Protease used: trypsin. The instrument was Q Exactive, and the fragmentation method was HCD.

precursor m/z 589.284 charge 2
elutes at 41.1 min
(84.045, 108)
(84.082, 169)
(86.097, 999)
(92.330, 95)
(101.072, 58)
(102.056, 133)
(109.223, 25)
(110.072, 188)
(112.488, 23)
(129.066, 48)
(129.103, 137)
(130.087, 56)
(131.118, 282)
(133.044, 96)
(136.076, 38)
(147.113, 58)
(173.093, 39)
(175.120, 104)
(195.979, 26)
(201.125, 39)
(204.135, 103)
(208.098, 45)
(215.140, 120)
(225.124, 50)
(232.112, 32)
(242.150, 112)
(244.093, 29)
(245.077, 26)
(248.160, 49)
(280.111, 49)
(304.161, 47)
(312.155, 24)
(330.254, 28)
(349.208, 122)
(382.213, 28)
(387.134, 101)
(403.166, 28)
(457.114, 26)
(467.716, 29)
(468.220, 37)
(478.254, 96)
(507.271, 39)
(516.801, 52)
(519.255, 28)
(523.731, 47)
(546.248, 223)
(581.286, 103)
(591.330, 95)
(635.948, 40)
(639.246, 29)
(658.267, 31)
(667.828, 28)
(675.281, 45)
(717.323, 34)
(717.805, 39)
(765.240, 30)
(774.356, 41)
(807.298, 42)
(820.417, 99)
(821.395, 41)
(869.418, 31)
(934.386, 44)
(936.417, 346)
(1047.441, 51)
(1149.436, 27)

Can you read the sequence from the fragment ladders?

Neutral mass 1176.553 Da (precursor m/z 589.284, 2+).

y series, reading in from the C-terminus, initial value water plus a proton (19.018):
y1 147.113: +128.095 = K
y2 248.160: +101.047 = T
y3 349.208: +101.048 = T
y4 478.254: +129.046 = E
y5 591.330: +113.076 = L/I
y7 821.395: +230.065 = a gap consistent with D + D
y8 936.417: +115.022 = D
MH+ exceeds the last y ion by 241.14, corresponding to a gap that could be L/I + Q

Result: {241.14}D{230.065}LETTK, incomplete where a mass is shown. Each L may be isoleucine.

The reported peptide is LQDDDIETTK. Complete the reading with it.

241.14 = LQ (calculated 241.143)
230.065 = DD (calculated 230.054)
Total: 1176.551 Da calculated, 1176.553 Da from the precursor.

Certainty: almost certain
Ion assignments:
- 84.045: E-H2O immonium
- 84.082: K-NH3 immonium
- 86.097: L/I immonium
- 101.072: Q immonium
- 102.056: E immonium
- 129.103: y1-H2O
- 130.087: y1-NH3
- 147.113: y1
- 225.124: b2-NH3
- 242.150: b2
- 248.160: y2
- 349.208: y3
- 478.254: y4
- 523.731: y9-H2O(2+)
- 591.330: y5
- 821.395: y7
- 936.417: y8
- 1047.441: y9-NH3
Probably co-isolated: LEC[Carbamidomethyl]VEPNC[Carbamidomethyl]R (2+, m/z 588.76): y1 175.120, b3 403.166, y4 546.248, y6 774.356, y7 934.386